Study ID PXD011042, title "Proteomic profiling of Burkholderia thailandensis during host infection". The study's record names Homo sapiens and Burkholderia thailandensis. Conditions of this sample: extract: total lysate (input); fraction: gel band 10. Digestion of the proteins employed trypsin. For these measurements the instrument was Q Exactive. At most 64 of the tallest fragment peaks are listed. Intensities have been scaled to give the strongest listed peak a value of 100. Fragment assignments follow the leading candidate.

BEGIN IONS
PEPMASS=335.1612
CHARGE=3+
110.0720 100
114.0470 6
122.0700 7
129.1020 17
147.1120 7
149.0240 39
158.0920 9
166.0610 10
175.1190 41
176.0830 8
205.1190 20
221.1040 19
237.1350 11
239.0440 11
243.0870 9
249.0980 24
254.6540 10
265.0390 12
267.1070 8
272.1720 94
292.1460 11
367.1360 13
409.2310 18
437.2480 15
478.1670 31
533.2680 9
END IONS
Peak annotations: 110.0720 H immonium, 272.1720 y2, 175.1190 y1, 478.1670 b5-H2O, 249.0980 b2-H2O, 205.1190 y3++, 409.2310 y3, 367.1360 int HGGD, 292.1460 y8+++, 237.1350 int VH, 254.6540 y4++, 158.0920 y1-NH3, 267.1070 b2
Top candidate: EHGGDVHPR
Probability: 98%
Close rivals: -
Chemical formula: C41H62N16O14
Theoretical neutral mass: 1002.4631 Da
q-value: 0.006
Protein match: D-alanine--poly(Phosphoribitol) ligase, subunit 1 (dltA, A0AAW9CVL2)
Position in protein: 143-151
Species: Burkholderia thailandensis
Order not fixed by the main ion series: G3-D5